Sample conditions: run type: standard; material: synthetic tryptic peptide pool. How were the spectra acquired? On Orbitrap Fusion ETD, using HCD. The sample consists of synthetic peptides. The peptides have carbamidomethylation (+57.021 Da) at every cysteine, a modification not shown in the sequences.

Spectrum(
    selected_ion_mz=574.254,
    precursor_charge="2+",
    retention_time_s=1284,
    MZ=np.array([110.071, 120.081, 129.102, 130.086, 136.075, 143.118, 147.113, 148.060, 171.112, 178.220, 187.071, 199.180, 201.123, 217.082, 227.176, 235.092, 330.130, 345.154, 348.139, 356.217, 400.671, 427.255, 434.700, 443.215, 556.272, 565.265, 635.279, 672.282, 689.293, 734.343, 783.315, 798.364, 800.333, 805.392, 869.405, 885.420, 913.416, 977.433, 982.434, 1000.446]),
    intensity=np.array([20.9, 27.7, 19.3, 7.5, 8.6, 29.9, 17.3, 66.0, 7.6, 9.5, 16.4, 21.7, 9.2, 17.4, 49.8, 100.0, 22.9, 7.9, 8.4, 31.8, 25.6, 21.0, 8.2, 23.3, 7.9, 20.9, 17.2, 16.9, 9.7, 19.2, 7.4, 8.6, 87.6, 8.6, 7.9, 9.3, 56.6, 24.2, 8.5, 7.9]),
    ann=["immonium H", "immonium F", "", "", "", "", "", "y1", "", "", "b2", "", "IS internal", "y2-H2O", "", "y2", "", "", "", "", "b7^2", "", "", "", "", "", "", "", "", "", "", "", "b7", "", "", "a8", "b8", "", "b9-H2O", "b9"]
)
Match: ADFSHNQISE (almost certain)
Mods: none | Calculated mass: 1146.4942 Da | Share of listed intensity explained: 51% | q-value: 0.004 | Precursor neutral mass: 1146.493 Da | Cleavage: one end was not made by the enzyme | Order not shown by the fragments: A1-D2, F3-Q7